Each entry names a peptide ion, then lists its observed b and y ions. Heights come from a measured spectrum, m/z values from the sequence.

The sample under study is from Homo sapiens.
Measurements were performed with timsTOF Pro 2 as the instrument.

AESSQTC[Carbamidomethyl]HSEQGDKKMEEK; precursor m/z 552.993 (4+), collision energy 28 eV
396.718	970	y6^2+
405.198	225	y3
536.238	999	y4
611.293	617	y10^2+
654.809	98	y11^2+
664.333	627	y5
723.338	274	y12^2+
792.428	127	y6
853.877	225	y14^2+
907.455	578	y7
917.907	108	y15^2+
964.477	284	y8
1092.535	852	y9
1221.578	588	y10
1308.610	108	y11

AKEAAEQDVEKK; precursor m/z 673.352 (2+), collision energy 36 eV
400.219	999	b4
471.256	389	b5
503.319	435	y4
618.346	102	y5
746.404	102	y6
875.447	204	y7
946.484	351	y8
1017.521	629	y9
1071.495	435	b10
1146.564	583	y10
1199.590	268	b11

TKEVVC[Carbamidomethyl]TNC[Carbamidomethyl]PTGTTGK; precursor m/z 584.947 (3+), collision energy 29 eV
359.193	409	b3
406.230	787	y4
463.251	999	y5
557.329	166	b5
564.299	151	y6
661.352	318	y7
717.360	651	b6

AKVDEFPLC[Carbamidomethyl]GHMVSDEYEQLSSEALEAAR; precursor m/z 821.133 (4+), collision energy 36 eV
246.156	94	y2
317.193	211	y3
414.235	98	b4
446.236	574	y4
467.235	226	y9^2+
523.777	43	y10^2+
543.277	43	b5
559.271	176	b10^2+
559.320	999	y5
587.807	39	y11^2+
627.800	191	b11^2+
630.357	628	y6
690.346	320	b6
693.321	398	b12^2+
742.855	109	b13^2+
759.400	320	y7
786.371	176	b14^2+
787.398	105	b7
843.884	183	b15^2+
846.432	644	y8
899.411	172	y16^2+
908.406	347	b16^2+
933.464	843	y9
989.937	425	b17^2+
1046.548	117	y10
1054.459	343	b18^2+
1060.513	129	b9
1118.488	265	b19^2+
1174.606	183	y11
1175.030	98	b20^2+
1254.594	203	b11
1303.649	105	y12
1466.712	98	y13
1484.703	219	b13